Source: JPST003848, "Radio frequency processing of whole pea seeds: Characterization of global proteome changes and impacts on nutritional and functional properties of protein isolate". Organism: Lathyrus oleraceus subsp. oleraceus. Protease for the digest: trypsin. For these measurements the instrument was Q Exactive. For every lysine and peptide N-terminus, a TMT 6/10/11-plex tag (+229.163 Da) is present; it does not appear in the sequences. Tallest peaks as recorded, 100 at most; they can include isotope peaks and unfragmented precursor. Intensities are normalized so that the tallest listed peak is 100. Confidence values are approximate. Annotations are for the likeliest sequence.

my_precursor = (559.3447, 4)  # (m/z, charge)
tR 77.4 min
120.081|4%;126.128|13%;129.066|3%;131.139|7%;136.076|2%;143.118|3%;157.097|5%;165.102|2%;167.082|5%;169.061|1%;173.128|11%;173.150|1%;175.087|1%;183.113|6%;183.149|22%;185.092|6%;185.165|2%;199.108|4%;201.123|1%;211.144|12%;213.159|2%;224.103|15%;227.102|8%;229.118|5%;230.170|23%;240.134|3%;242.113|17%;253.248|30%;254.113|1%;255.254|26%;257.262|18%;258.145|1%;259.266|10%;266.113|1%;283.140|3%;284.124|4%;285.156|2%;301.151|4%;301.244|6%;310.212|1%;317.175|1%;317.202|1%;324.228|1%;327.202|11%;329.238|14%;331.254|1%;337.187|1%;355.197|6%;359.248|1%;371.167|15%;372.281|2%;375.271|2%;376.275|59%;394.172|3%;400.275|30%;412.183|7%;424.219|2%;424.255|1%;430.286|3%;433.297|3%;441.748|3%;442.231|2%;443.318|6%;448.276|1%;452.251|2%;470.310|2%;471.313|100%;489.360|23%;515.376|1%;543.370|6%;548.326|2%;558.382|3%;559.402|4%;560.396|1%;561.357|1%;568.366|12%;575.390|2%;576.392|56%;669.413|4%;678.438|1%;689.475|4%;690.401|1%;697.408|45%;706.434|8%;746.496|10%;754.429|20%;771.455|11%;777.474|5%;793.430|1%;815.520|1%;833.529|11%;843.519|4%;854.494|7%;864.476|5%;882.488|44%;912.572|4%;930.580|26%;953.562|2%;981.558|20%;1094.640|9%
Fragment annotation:
  376.28 y1
  489.36 y2
  576.39 y3
  689.48 y4
  746.50 y5
  833.53 y6
  930.58 y7
  953.56 y17²⁺
  329.24 b1
  400.28 b2
  471.31 b3
  568.37 b4
  697.41 b5
  754.43 b6
  882.49 b7
  981.56 b8
  1094.64 b9
  359.25 y1-NH3
  558.38 y3-H2O
  815.52 y6-H2O
  912.57 y7-H2O
  864.48 b7-H2O
  301.24 a1
  372.28 a2
  443.32 a3
  669.41 a5
  854.49 a7
  157.10 PS-CO internal
  167.08 PS-H2O internal
  173.13 IS-CO internal
  183.11 IS-H2O internal
  183.15 LP-CO internal
  185.09 PS internal
  185.17 VL-CO internal
  199.11 PE-CO internal
  201.12 IS internal
  211.14 LP internal
  213.16 VL internal
  224.10 PSG-H2O internal
  227.10 PE internal
  240.13 AAP internal
  242.11 PSG internal
  258.15 SGI internal
  266.11 PEG-H2O internal
  284.12 PEG internal
  285.16 GQV internal
  310.21 VLP internal
  324.23 LPI internal
  355.20 IPSG internal
  412.18 PEGQ internal
  442.23 PSGIS internal
  452.25 PIPSG internal
  230.17 cleaved tag
  126.13 reporter
  131.14 reporter
Shortlist:
* VAAPEGQVLPIPSGISLK | 0.99
PTMs: only the fixed ones; Calculated monoisotopic mass: 2233.3451 Da; Precursor mass error: +2.0 ppm; Bond coverage: 16 of 17; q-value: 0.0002; Protein match: Enoyl reductase (ER) domain-containing protein (KIW84_015518, A0A9D5BR15)